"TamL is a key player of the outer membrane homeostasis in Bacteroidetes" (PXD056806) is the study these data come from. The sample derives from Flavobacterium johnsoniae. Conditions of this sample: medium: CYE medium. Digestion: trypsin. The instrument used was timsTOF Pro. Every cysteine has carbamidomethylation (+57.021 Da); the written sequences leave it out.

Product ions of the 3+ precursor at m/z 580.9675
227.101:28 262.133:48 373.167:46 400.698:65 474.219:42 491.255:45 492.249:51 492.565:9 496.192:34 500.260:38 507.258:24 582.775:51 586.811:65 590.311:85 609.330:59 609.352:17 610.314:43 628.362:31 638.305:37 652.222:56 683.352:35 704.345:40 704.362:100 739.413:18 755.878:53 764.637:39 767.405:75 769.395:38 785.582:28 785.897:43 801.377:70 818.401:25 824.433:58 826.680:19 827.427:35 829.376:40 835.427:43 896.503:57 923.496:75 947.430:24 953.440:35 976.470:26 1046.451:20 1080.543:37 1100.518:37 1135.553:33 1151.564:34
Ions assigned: 491.255 (y(4)); 590.311 (y(5) +V); 704.362 (y(6) +N); 818.401 (y(7) +N); 785.897 (y(15)++); 609.330 (b(6)); 767.405 (b(8) +SA); 824.433 (b(9) +G); 923.496 (b(10) +V); 1151.564 (b(12) +NN); 373.167 (y(3)-NH3); 474.219 (y(4)-NH3); 801.377 (y(7)-NH3); 400.698 (y(7)-H2O++); 683.352 (y(13)-NH3++); 739.413 (a(8))
Rank 1: GLTSHISAGVNNVTNEK [high]
Modifications: none
Elemental formula: C72H121N23O27
Monoisotopic mass: 1739.8802 Da
Precursor mass error: +0.3 ppm
Matched intensity: 44%
Protein: Iron complex outermembrane recepter protein (SAMN05444388_103414, A0A1M5LCE9)
Organism: Flavobacterium johnsoniae
Precursor neutral mass: 1739.881 Da
Stretches of unproven order: G1-L2, T3-I6, S7-A8, T14-K17